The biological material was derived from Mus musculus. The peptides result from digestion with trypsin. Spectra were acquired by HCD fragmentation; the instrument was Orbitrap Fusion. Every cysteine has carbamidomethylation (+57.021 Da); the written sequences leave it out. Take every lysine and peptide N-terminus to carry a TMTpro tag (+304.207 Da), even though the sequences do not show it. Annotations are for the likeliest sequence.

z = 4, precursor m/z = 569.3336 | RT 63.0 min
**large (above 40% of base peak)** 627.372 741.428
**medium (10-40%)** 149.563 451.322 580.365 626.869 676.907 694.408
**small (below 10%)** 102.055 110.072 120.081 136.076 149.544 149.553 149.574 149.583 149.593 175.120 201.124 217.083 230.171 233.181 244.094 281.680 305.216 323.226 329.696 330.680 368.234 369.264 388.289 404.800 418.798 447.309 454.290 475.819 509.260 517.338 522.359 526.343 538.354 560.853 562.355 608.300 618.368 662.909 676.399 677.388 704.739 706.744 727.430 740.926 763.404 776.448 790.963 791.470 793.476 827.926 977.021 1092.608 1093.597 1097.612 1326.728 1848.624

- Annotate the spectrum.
  y1 +K at 451.322, y2 +E at 580.365, y3 +N at 694.408, y4 +V at 793.476, b1++ +K at 369.264, b2++ +V at 418.798, b3++ +G at 447.309, b4++ +G at 475.819, b5++ +T at 526.343, b7++ +SD at 627.372, b8++ +V at 676.907, b9++ +E at 741.428, b10++ +V at 790.963, y2-H2O at 562.355, y2-H2O++ at 281.680, y3-H2O at 676.399, y3-NH3 at 677.388, y4-NH3 at 776.448, b5-H2O++ at 517.338, b6-H2O++ at 560.853, b7-H2O++ at 618.368, NE internal at 244.094, imm. E at 102.055, whole tag at 305.216, b10++ 13C at 791.470

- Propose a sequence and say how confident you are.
  KVGGTSDVEVNEK
ID confidence: 99%

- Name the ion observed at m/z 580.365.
  Peak at m/z 580.365, assigned y2: the last 2 residues (EK), charge 1+.